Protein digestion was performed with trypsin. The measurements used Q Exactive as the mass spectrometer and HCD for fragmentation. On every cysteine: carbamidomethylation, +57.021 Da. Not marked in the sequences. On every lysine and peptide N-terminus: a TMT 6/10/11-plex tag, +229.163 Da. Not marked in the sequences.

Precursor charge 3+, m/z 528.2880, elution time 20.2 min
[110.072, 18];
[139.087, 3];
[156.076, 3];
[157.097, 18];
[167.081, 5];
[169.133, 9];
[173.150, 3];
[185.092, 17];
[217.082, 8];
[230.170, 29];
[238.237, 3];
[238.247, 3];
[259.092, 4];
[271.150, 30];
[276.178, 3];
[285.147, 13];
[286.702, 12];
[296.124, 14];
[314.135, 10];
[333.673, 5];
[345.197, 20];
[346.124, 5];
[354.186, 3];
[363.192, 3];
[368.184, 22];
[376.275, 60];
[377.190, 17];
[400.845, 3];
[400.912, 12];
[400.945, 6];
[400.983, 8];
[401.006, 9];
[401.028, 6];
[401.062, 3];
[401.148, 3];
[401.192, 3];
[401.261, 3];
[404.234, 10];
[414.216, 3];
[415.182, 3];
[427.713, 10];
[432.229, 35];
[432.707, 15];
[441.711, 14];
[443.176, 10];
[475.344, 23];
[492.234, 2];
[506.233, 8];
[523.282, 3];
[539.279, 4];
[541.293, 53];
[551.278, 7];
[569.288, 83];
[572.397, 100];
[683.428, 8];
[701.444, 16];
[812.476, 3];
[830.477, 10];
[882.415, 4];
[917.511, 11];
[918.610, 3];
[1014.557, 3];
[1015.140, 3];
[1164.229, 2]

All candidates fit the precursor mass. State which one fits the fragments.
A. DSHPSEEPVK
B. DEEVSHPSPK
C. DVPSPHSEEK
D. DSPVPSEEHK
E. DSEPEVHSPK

A

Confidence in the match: very strong
Labelled peaks: immonium H (110.072); PS-CO internal (157.097); PS-H2O internal (167.081); PS internal (185.092); SE internal (217.082); intact tag (230.170); EE internal (259.092); b3++ (285.147); y3++ (286.702); PSE-H2O internal (296.124); PSE internal (314.135); b4++ (333.673); b1+ (345.197); SEE internal (346.124); b5-H2O++ (368.184); y1+ (376.275); b5++ (377.190); a2+ (404.234); b2-H2O+ (414.216); b2+ (432.229); b6-H2O++ (432.707); b6++ (441.711); PSEE internal (443.176); y2+ (475.344); b7++ (506.233); a3+ (541.293); b3-H2O+ (551.278); b3+ (569.288); y3+ (572.397); y4-H2O+ (683.428); y4+ (701.444); y5-H2O+ (812.476); y5+ (830.477); b6+ (882.415); y6+ (917.511); y7+ (1014.557)